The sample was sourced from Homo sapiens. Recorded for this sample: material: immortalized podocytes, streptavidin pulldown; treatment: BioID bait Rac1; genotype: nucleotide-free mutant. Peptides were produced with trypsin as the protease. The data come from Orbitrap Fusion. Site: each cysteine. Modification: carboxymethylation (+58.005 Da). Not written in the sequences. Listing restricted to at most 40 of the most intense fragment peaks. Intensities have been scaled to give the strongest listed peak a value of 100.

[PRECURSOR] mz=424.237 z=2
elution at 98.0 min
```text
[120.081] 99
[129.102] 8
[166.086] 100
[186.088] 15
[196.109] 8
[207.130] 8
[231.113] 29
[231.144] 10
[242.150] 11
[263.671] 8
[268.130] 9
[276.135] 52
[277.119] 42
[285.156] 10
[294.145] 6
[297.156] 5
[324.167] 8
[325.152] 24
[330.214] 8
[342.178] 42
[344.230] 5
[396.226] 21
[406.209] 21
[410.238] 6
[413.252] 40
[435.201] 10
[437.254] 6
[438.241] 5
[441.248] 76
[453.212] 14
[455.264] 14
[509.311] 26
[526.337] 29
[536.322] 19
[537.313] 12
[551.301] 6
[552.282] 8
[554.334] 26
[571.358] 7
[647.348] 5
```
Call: [Formyl]-KGQVIQF (prob. 85%)
Chemical formula: C39H62N10O11 | Explained intensity: 73% | Cleavages seen: 4 of 6 | Residues the ladder does not order: K1-Q3
Peaks accounted for: imm F at 120.081, a1 at 129.102, y1 at 166.086, int. GQ at 186.088, b2-H2O at 196.109, int. IQ at 242.150, y2-H2O at 276.135, y2-NH3 at 277.119, int. GQV at 285.156, y2 at 294.145, b3-H2O at 324.167, b3-NH3 at 325.152, b3 at 342.178, a4 at 413.252, b4 at 441.248, a5 at 526.337, b5-H2O at 536.322, b5-NH3 at 537.313, b5 at 554.334